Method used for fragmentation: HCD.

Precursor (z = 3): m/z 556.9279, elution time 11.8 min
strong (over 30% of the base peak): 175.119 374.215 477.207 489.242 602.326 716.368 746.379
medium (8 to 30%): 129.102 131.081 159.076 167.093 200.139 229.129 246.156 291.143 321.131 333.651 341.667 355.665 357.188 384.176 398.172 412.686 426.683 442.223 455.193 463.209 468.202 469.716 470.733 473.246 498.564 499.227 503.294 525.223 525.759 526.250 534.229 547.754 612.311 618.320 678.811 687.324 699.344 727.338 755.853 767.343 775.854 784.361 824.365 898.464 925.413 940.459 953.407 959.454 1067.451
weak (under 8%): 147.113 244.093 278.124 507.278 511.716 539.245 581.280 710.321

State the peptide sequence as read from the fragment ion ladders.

Precursor neutral mass is 1667.762 Da (m/z 556.9279, charge state 3+).

Reading from the C-terminal end, the y series starts at water plus a proton (19.018):
y1 175.119: +156.101 = R
y2 246.156: +71.037 = A
y3 374.215: +128.059 = Q
y4 489.242: +115.027 = D
y5 602.326: +113.084 = L/I
y6 716.368: +114.042 = N
y 959.454: +243.086 = a gap, perhaps D + Q, or E + N, or G + W
Interval from the last y ion to the full peptide (MH+): 709.32 = an unresolved gap

With a proton (1.007) as the starting point, the b ladder from the N-terminus reads:
b2 159.076: +158.069 = a gap, perhaps A + S, or G + T
b 581.280: +422.204 = an unresolved gap
b 710.321: +129.041 = E
b 767.343: +57.022 = G
b 824.365: +57.022 = G
b 953.407: +129.042 = E
b 1067.451: +114.044 = N

So far the sequence reads [gap 158.069][gap 422.204]EGGENLDQAR, with masses in place of the unread parts. I and L are not distinguished.

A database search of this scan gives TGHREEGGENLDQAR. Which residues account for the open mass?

158.069 Da is TG, whose residues add up to 158.069.
422.204 Da is HRE, whose residues add up to 422.203.
Total: 1667.761 Da calculated, 1667.762 Da from the precursor.

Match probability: 0.99
Ions assigned:
a2	131.081
b2	159.076
y1	175.119
y2-17	229.129
EN internal	244.093
y2	246.156
b3-18	278.124
b5^2	291.143
b6^2	355.665
y3-17	357.188
y3	374.215
b7^2	384.176
b8^2	412.686
b9-18^2	468.202
b9^2	477.207
y4	489.242
b10-18^2	525.223
b10^2	534.229
b5	581.280
y5	602.326
y12-17^2	678.811
y12^2	687.324
y6-17	699.344
b6	710.321
y6	716.368
y13^2	755.853
b7	767.343
y14-17^2	775.854
y14^2	784.361
b8	824.365
a9	925.413
b9	953.407
y9	959.454
b10	1067.451